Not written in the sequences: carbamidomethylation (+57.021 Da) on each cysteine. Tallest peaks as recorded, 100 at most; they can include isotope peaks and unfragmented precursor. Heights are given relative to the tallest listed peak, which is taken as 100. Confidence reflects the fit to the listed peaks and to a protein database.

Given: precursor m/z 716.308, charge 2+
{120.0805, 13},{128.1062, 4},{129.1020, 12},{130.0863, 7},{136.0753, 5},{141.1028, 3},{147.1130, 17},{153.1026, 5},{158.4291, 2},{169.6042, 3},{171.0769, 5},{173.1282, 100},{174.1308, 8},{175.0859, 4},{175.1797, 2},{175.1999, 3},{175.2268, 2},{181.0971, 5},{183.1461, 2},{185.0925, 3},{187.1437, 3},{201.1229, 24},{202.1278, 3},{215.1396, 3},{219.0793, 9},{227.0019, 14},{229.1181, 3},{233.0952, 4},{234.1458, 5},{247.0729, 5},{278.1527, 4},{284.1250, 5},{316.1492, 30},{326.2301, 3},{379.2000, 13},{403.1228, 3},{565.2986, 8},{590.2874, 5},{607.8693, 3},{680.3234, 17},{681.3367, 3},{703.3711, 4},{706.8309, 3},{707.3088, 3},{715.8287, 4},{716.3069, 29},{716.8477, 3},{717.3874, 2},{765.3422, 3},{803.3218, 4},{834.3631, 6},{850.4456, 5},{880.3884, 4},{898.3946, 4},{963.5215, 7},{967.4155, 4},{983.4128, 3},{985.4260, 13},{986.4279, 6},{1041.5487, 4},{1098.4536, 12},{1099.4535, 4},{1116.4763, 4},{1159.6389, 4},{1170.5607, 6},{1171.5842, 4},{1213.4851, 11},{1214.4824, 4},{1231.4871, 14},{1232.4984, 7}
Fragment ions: y1 (147.11), y2 (278.15), y3 (379.20), y5 (565.30), y6 (680.32), y7 (898.39), y8 (985.43), y9 (1116.48), y10 (1231.49), b2 (201.12), b3 (316.15), y1-18 (129.10), y1-17 (130.09), y7-18 (880.39), y8-18 (967.42), y9-18 (1098.45), y10-18 (1213.49), a2 (173.13), precursor-18(2+) (707.31), precursor(2+) (716.31), int. MS (219.08), int. ID (229.12), int. TM (233.10), int. DM (247.07), a2+i (174.13), b2+i (202.13), y8+i (986.43), y9-18+i (1099.45), y10-18+i (1214.48), y10+i (1232.50)
What it could be:
1) SIDMSW(diox)DSVTMK [0.90]
PTMs: dioxidation on W6
Elemental formula: C59H94N14O23S2
Calculated monoisotopic mass: 1430.6058 Da
Matched intensity: 69%
Cleavages seen: 9 of 11
Source protein: Poly(U)-binding-splicing factor PUF60 (PUF60, Q9UHX1)
Residues: 157-168
Species: Homo sapiens
Residues the ladder does not order: S1-I2, S8-V9

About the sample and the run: Sample organism: Homo sapiens. Digestion protease: trypsin. Measured on Orbitrap Exploris 480 (HCD).